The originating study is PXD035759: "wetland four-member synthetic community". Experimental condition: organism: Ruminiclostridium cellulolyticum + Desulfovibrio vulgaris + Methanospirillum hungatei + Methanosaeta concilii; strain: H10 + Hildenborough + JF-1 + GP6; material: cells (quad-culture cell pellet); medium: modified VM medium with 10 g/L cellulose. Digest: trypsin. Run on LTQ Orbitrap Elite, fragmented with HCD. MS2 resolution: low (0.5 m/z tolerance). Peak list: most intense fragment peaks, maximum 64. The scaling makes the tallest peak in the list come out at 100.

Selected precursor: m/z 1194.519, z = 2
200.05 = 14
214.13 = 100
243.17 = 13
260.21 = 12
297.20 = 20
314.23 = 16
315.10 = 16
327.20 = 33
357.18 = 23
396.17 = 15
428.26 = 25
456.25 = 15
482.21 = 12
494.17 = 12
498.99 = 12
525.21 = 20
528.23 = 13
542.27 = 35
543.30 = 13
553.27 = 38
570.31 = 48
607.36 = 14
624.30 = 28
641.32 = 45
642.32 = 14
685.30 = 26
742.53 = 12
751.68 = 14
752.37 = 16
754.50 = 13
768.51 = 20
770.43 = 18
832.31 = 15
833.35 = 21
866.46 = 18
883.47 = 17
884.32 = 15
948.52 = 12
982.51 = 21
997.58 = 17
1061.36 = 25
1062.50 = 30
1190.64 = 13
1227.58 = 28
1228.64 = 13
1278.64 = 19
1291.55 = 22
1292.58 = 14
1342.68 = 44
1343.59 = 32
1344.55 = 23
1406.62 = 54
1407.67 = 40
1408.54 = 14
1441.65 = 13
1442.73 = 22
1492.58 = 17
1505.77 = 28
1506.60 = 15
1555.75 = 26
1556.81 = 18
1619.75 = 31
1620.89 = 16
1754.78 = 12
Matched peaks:
- 214.13: b2
- 243.17: y2-NH3
- 260.21: y2
- 327.20: b3
- 428.26: a4
- 456.25: b4
- 542.27: a5
- 553.27: b5-NH3 or y4-NH3
- 570.31: y4 or b5
- 624.30: b6-NH3
- 641.32: b6
- 642.32: b6 M+1
- 685.30: y5
- 752.37: b7-NH3
- 832.31: y6
- 866.46: b8-NH3
- 883.47: b8
- 982.51: b9
- 1061.36: y8
- 1291.55: y10
- 1292.58: y10 M+1
- 1406.62: y11
- 1407.67: y11 M+1
- 1441.65: b13
- 1505.77: y12
- 1506.60: y12 M+1
- 1619.75: y13
- 1620.89: y13 M+1
Best hit: VNIENAQNVDTENDM[Oxidation]DM[Oxidation]YLK (very high, 99%)
Mods: oxidation on M15 and oxidation on M17 | Elemental formula: C97H154N26O40S2 | Theoretical neutral mass: 2387.0257 Da | Share of listed intensity explained: 54% | Bonds covered: 13 of 19 | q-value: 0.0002 | Protein match: Uncharacterized protein (Ccel_0254, B8I561)